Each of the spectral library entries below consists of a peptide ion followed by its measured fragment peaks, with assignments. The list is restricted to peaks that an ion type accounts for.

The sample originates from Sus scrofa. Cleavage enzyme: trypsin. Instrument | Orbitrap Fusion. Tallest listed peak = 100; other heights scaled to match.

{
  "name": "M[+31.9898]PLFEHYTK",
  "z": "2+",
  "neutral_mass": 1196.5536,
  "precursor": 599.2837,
  "ions": [[110.072, 16, "H immonium"], [120.082, 10, "F immonium"], [129.103, 40, "y1-H2O"], [130.087, 18, "y1-NH3"], [136.077, 18, "Y immonium"], [147.114, 29, "y1"], [183.151, 21, "int PL-CO"], [211.146, 10, "int PL"], [233.098, 70, "a2"], [248.163, 21, "y2"], [249.100, 6, "int EH-H2O"], [261.093, 35, "b2"], [267.112, 9, "int EH"], [273.138, 5, "int HY-CO"], [301.132, 15, "int HY"], [356.167, 8, "b3-H2O"], [374.179, 29, "b3"], [411.229, 25, "y3"], [414.182, 22, "int FEH"], [430.177, 10, "int EHY"], [469.248, 7, "y7^2"], [509.267, 5, "y8-NH3^2"], [517.775, 24, "y8^2"], [521.252, 10, "b4"], [527.265, 6, "int LFEH"], [530.280, 8, "y4-H2O"], [548.290, 28, "y4"], [577.249, 19, "int FEHY"], [590.282, 6, "parent-H2O^2"], [650.287, 6, "b5"], [659.325, 11, "y5-H2O"], [660.306, 6, "y5-NH3"], [677.333, 36, "y5"], [806.390, 11, "y6-H2O"], [824.405, 100, "y6"], [937.489, 39, "y7"], [950.422, 5, "b7"], [1051.463, 5, "b8"]]
}
Reliability: very likely, 90%